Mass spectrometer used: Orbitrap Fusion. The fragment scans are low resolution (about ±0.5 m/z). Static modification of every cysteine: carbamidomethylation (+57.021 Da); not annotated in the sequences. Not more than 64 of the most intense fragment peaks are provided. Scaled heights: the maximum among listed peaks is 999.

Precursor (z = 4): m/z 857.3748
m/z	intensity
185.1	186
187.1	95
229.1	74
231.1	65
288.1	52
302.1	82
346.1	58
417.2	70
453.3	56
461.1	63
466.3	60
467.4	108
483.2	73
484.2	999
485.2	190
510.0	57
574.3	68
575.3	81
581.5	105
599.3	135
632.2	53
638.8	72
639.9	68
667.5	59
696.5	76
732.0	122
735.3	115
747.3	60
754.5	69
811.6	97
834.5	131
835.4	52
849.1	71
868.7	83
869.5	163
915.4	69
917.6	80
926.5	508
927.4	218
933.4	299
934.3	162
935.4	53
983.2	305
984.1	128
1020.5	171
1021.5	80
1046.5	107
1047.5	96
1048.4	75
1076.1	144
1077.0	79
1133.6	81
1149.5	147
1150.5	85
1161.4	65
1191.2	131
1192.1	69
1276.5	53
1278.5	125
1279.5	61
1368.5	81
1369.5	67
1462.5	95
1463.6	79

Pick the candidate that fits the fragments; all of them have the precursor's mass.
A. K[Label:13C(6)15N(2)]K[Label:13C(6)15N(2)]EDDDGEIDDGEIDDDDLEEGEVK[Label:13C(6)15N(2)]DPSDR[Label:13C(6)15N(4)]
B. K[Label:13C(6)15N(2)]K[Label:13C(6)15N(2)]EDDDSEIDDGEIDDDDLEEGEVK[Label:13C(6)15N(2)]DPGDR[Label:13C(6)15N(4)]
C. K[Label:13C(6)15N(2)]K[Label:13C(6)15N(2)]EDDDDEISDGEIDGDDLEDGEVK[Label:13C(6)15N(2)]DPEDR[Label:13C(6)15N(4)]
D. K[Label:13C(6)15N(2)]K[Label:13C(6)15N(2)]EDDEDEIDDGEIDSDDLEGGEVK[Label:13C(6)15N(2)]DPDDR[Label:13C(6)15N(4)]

Candidate A. b and y ions matched: 31 for A, 10 for B, 6 for C and 10 for D.

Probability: 99%
Annotated peaks: 185.1: y1, 466.3: y4-H2O, 467.4: b8²⁺, 484.2: y4, 485.2: y4 13C, 575.3: y10²⁺, 581.5: b10²⁺, 599.3: y5, 632.2: b5, 638.8: b11²⁺, 667.5: b12²⁺, 696.5: y12²⁺, 732.0: b13²⁺, 735.3: y6, 747.3: b6, 811.6: y14²⁺, 834.5: y7, 835.4: y7 13C, 868.7: y15²⁺, 915.4: b8-H2O, 917.6: y16-H2O²⁺, 926.5: y16²⁺, 933.4: b8, 934.3: b8 13C, 983.2: y17²⁺, 1020.5: y9, 1021.5: y9 13C, 1046.5: b9, 1076.1: y19²⁺, 1133.6: y20²⁺, 1149.5: y10, 1150.5: y10 13C, 1161.4: b10, 1191.2: y21²⁺, 1276.5: b11, 1278.5: y11, 1279.5: y11 13C, 1462.5: b13, 1463.6: b13 13C